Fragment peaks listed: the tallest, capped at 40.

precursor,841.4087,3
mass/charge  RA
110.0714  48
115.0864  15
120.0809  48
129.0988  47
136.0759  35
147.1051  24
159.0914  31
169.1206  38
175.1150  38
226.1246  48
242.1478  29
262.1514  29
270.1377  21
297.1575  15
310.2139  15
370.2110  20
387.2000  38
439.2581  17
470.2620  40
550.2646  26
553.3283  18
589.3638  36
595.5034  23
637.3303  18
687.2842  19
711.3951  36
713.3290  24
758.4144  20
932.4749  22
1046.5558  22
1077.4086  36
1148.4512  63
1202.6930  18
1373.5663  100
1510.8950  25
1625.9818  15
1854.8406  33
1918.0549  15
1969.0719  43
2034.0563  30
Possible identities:
1. LQQLEVPVLEPQAC(mmts)SQYYPDR (confidence 90%)
Modifications: methylthio (MMTS) blocking on C14; Mass error: +2.4 ppm; Share of listed intensity explained: 41%; Protein match: Ovochymase-2 (EOD39_0509, A0A444U0Y8); Order not shown by the fragments: L1-Q2, L4-V6, P7-E10, P11-Q12, C14-Q16, P19-R21
Fragment assignments: 387.2000 [y3], 550.2646 [y4], 713.3290 [y5], 1077.4086 [y8], 1148.4512 [y9], 1373.5663 [y11], 687.2842 [y11++], 242.1478 [b2], 370.2110 [b3], 711.3951 [b6], 297.1575 [PQA internal], 310.2139 [PVL internal], 439.2581 [LEVP internal], 470.2620 [QLEV internal], 136.0759 [Y immonium]

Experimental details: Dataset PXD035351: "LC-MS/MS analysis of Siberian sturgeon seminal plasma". Sample from Acipenser baerii. Proteomic characterisation of seminal plasma from mature male Siberian sturgeon after hormone-induced spermiation, combining gel-free LC-MS/MS with 2DE and blue native/SDS-PAGE. There are no experimental groups; six males were sampled and each sample was acquired over several MS1 scan ranges. Experimental condition: material: seminal plasma; treatment: LH-RH injection. The protein sample was treated with trypsin for digestion. Spectra were acquired on Orbitrap Exploris 480.